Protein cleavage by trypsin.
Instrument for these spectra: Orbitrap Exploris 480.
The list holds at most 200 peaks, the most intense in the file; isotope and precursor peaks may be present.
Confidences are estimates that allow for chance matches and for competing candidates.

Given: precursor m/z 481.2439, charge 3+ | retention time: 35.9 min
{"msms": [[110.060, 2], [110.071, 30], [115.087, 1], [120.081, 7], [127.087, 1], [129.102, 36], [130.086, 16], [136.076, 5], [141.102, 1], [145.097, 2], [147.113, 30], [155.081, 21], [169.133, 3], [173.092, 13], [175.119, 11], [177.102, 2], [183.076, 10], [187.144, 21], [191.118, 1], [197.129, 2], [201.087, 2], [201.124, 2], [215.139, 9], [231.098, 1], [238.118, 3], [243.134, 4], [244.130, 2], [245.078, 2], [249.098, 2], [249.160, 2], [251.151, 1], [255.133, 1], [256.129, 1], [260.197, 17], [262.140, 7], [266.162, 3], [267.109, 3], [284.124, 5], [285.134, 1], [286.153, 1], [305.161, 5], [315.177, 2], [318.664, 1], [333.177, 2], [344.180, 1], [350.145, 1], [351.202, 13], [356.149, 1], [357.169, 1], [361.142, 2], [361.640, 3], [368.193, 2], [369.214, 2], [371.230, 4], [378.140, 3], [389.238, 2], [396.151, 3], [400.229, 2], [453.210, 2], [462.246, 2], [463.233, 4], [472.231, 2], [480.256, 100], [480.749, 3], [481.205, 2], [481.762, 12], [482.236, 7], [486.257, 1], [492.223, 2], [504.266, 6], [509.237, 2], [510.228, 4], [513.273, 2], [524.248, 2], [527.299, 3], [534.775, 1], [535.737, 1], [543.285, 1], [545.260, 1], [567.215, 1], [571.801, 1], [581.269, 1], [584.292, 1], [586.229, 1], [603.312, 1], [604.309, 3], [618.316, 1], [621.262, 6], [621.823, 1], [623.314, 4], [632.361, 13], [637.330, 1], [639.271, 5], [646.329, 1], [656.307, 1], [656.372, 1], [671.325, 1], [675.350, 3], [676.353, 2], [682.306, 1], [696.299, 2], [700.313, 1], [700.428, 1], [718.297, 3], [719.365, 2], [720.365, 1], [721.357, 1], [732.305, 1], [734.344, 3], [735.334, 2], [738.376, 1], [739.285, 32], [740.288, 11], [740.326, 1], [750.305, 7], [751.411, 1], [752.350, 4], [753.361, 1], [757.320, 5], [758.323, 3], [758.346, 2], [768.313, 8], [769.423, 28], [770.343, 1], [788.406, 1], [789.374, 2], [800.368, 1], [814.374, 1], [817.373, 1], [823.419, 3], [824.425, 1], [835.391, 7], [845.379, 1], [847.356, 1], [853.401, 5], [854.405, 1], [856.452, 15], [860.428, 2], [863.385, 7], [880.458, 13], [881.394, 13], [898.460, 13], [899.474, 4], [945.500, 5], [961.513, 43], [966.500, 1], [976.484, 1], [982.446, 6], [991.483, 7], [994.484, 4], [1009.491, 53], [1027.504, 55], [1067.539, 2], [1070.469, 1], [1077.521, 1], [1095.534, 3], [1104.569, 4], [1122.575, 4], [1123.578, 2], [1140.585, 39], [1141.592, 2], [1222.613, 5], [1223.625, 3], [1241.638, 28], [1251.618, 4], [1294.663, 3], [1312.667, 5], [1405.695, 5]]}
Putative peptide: EATLEEHKDEIK
Confidence in the match: 99%
Modified residues: none | Formula: C61H100N16O24 | Precursor error: +0.2 ppm | Intensity explained: 48% | Cleavages seen: 11 of 11 | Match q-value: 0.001 | Observed mass: 1440.710 Da | Order not shown by the fragments: none
Fragment matches: 1027.504 y8; 1009.491 y8-H2O; 1140.585 y9; 129.102 y1-H2O; 110.071 H immonium; 147.113 y1; 769.423 y6; 1241.638 y10; 187.144 int(TL-CO); 260.197 y2; 130.086 y1-NH3; 898.460 y7; 632.361 y5; 880.458 y7-H2O; 173.092 a2; 183.076 b2-H2O; 215.139 int(TL); 504.266 y4; 1312.667 y11; 284.124 b3-H2O; 371.230 y3-H2O; 243.134 int(LE); 1122.575 y9-H2O; 510.228 int(EHKD); 396.151 int(EEH); 1294.663 y11-H2O; 267.109 int(EH); 378.140 int(EEH-H2O); 266.162 int(HK); 245.078 int(DE); 389.238 y3; 201.087 b2; 509.237 int(LEEH); 1141.592 y9+i; 1123.578 y9-H2O+i; 524.248 int(EEHK); 244.130 int(KD); 197.129 int(TL-H2O); 249.098 int(EH-H2O); 344.180 int(TLE); 486.257 y4-H2O; 751.411 y6-H2O; 721.357 precursor(2+)